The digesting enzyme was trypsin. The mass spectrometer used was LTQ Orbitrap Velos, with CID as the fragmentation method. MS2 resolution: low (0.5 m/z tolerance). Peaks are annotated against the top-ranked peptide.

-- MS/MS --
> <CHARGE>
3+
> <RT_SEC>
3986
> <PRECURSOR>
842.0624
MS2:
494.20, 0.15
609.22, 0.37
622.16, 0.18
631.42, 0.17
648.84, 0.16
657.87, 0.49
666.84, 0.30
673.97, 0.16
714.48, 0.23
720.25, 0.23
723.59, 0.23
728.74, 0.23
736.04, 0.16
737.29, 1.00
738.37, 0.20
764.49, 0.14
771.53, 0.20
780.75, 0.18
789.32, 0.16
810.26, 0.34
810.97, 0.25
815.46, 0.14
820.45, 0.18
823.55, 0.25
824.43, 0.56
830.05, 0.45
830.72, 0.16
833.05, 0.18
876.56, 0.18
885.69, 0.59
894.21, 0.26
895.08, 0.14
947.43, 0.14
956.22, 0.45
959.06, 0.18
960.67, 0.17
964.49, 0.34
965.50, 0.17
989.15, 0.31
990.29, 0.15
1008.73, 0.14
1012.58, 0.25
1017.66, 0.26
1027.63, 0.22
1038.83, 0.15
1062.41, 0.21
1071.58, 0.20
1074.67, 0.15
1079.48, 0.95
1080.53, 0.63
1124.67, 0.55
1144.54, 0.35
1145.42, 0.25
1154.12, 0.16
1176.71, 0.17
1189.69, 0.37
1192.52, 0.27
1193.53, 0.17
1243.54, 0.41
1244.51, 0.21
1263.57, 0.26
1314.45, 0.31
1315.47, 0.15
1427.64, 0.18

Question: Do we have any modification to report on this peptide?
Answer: Yes. The peptide carries the following: oxidation on M2.

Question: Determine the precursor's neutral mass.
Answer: By the relation M = (m/z − 1.00728) × 3, M is 2523.165 Da.

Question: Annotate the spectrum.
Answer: y4 = 494.20 | y5 = 609.22 | y6 = 737.29 | y8 = 964.49 | y9 = 1079.48 | y10 = 1192.52 | y11 = 1263.57 | y17^2+ = 960.67 | y18^2+ = 1017.66 | y20^2+ = 1124.67 | b6 = 720.25 | b11^2+ = 631.42 | b12^2+ = 666.84 | b13^2+ = 723.59 | b14^2+ = 780.75 | b20^2+ = 1154.12 | b21^2+ = 1189.69 | y8-17 = 947.43 | y9-17 = 1062.41 | b11-18 = 1243.54 | b12-18^2+ = 657.87 | b13-18 = 1427.64 | b13-18^2+ = 714.48 | b19-18^2+ = 1071.58 | y6 iso1 = 738.37 | y8 iso1 = 965.50 | y10 iso1 = 1193.53 | b11-18 iso1 = 1244.51

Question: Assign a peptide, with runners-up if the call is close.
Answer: EM[+15.9949]TLNDGHTFVALDQVQDEFAK - 0.99

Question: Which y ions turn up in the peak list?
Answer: y4, y5, y6, y8, y9, y10, y11, y17, y18 and y20.